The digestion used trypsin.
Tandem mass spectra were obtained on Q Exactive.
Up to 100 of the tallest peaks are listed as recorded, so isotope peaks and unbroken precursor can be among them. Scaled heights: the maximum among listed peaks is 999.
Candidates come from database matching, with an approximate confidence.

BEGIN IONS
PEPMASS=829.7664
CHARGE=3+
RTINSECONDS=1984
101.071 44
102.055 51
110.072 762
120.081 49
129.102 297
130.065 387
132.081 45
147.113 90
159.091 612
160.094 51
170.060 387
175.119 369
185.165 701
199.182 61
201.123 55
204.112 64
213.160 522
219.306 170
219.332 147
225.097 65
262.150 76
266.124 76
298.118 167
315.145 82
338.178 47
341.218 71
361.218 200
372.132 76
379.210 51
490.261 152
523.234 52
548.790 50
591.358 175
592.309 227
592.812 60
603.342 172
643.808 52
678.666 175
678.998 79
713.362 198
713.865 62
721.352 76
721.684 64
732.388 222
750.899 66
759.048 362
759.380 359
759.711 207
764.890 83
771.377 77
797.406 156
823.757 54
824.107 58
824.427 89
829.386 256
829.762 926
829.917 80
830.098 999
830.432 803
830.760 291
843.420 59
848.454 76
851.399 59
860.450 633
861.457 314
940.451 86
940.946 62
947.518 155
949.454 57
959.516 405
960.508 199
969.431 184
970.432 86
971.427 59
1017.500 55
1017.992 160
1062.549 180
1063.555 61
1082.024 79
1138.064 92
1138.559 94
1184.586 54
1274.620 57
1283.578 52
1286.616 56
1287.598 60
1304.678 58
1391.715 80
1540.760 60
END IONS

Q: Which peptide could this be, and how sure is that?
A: VILGAHQEVN(deam)LESHVQEIEVSR (prob. 99%)

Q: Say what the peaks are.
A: 101.071 immonium Q, 102.055 immonium E, 110.072 immonium H, 175.119 y1, 185.165 a2, 213.160 b2, 225.097 internal SH, 262.150 y2, 266.124 internal HQ, 361.218 y3, 379.210 internal LGAH, 490.261 y4, 548.790 y9(2+), 591.358 b6, 592.309 y10(2+), 592.812 y10(2+) iso1, 603.342 y5, 713.362 y12(2+), 713.865 y12(2+) iso1, 721.352 y19(3+), 721.684 y19(3+) iso1, 732.388 y6, 759.048 y20(3+), 759.380 y20(3+) iso1, 759.711 y20(3+) iso2, 764.890 b14(2+), 823.757 prec-H2O(3+), 829.762 prec(3+), 830.098 prec(3+) iso1, 830.432 prec(3+) iso2, 830.760 prec(3+) iso3, 843.420 y7-NH3, 848.454 b8, 860.450 y7, 861.457 y7 iso1, 940.451 y16-NH3(2+), 940.946 y16-NH3(2+) iso1, 947.518 b9, 959.516 y8, 1017.500 y17(2+), 1062.549 b10, 1063.555 b10 iso1, 1138.064 y20(2+), 1138.559 y20(2+) iso1, 1304.678 b12, 1391.715 b13, 1540.760 y13